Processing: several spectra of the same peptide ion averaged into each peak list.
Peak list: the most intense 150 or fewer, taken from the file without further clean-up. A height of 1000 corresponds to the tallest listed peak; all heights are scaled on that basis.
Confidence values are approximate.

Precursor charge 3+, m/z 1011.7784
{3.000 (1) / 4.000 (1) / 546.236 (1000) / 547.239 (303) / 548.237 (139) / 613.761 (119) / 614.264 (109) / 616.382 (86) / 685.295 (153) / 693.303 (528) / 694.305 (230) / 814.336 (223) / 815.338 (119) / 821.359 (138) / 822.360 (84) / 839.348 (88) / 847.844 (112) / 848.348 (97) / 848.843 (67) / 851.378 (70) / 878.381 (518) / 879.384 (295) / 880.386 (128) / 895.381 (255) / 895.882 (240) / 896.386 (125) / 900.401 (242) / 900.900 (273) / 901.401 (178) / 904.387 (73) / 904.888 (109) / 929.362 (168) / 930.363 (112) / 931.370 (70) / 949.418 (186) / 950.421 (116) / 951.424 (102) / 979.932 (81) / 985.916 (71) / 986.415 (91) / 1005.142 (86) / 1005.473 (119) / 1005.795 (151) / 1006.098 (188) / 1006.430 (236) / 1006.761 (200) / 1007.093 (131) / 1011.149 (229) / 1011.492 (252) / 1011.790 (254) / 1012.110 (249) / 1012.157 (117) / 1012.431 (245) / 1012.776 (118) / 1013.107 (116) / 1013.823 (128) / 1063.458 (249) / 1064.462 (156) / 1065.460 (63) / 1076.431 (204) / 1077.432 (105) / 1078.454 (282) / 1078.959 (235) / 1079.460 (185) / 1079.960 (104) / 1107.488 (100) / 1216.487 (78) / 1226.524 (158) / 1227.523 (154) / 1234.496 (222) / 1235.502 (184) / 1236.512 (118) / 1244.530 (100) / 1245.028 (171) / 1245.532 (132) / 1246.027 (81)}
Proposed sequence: PTDEELEDFGTPDFTIYNAGQFPC[+57.0215]NR
Assignment confidence: 0.90
Protein's organism: Zea mays
Identified fragments:
m/z 546.236: y4
m/z 547.239: y4 isotope
m/z 548.237: y4 2nd isotope
m/z 613.761: y10++
m/z 614.264: y10++ isotope
m/z 685.295: b6
m/z 693.303: y5
m/z 694.305: y5 isotope
m/z 814.336: b7
m/z 815.338: b7 isotope
m/z 821.359: y6
m/z 822.360: y6 isotope
m/z 878.381: y7
m/z 879.384: y7 isotope
m/z 880.386: y7 2nd isotope
m/z 900.401: y15++
m/z 900.900: y15++ isotope
m/z 901.401: y15++ 2nd isotope
m/z 929.362: b8
m/z 930.363: b8 isotope
m/z 931.370: b8 2nd isotope
m/z 949.418: y8
m/z 950.421: y8 isotope
m/z 951.424: y8 2nd isotope
m/z 1006.098: prec-NH3+++
m/z 1006.430: prec-NH3+++ isotope
m/z 1006.761: prec-NH3+++ 2nd isotope
m/z 1007.093: prec-NH3+++ 3rd isotope
m/z 1063.458: y9
m/z 1064.462: y9 isotope
m/z 1065.460: y9 2nd isotope
m/z 1076.431: b9
m/z 1077.432: b9 isotope
m/z 1216.487: b11-H2O
m/z 1226.524: y10
m/z 1227.523: y10 isotope
m/z 1234.496: b11
m/z 1235.502: b11 isotope
m/z 1236.512: b11 2nd isotope

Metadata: Organism: Zea mays. Fragmentation was done with CID.